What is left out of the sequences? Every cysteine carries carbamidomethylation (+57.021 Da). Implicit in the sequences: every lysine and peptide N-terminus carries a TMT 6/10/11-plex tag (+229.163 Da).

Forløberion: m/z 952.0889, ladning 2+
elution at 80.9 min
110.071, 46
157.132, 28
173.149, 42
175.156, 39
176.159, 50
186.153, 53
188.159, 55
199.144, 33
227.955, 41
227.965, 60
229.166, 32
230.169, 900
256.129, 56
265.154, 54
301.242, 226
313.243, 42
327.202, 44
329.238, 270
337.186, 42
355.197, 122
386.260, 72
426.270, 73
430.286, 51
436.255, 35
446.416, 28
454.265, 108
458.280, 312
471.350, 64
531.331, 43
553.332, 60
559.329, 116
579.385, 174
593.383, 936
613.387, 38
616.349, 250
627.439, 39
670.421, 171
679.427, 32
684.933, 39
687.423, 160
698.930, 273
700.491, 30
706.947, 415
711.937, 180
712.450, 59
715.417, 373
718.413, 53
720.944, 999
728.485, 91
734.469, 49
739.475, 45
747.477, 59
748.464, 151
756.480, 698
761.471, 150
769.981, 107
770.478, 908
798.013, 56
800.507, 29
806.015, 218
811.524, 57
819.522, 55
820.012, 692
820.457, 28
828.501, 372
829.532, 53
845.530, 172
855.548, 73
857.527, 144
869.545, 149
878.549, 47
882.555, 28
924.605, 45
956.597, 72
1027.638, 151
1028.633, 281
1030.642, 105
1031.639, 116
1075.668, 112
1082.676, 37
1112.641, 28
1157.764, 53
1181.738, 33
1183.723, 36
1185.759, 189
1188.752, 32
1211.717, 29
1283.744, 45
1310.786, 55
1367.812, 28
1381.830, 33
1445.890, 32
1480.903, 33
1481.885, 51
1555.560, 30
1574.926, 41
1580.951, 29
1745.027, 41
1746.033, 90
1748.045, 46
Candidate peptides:
  VETGVLKPGTVVVF (prob. 99%)
Mods: only the fixed ones | Precursor error: +1.9 ppm | Intensity explained: 61% | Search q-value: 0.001 | From protein: Elongation factor 1-alpha 1 (eEF1alpha1, P08736) | Residues: 267-280 | Taxon: Drosophila melanogaster | Observed mass: 1902.163 Da | Cleavage: one end was not made by the enzyme | Stretches of unproven order: P8-G9
Peak assignments: {"265.154": "y2 +VF", "718.413": "y7", "1075.668": "y8 +K", "1188.752": "y9 +L", "1445.890": "y12 +TGV", "1574.926": "y13 +E", "329.238": "b1 +V", "458.280": "b2 +E", "559.329": "b3 +T", "616.349": "b4 +G", "715.417": "b5 +V", "828.501": "b6 +L", "1185.759": "b7 +K", "593.383": "b7^2+", "670.421": "b9^2+ +PG", "720.944": "b10^2+ +T", "770.478": "b11^2+ +V", "820.012": "b12^2+ +V", "869.545": "b13^2+ +V", "711.937": "b10-H2O^2+", "761.471": "b11-H2O^2+", "301.242": "a1", "430.286": "a2", "531.331": "a3", "687.423": "a5", "800.507": "a6", "1157.764": "a7", "199.144": "int(VV)", "256.129": "int(PGT)", "355.197": "int(PGTV)", "454.265": "int(PGTVV)", "471.350": "int(LK)", "553.332": "int(PGTVVV)", "613.387": "int(KPGT)", "627.439": "int(GVLK)", "230.169": "cleaved tag"}

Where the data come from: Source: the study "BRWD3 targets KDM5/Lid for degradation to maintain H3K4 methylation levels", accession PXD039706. Source organism: Drosophila melanogaster. Sample details: material: embryos; time: 18-24 h after egg laying; extract: anti-HA immunoprecipitation; mixed conditions: BRWD3-HA IP and Oregon-R control IP, 3 replicates each. Digestion was done with trypsin. Instrument: Orbitrap Fusion, HCD.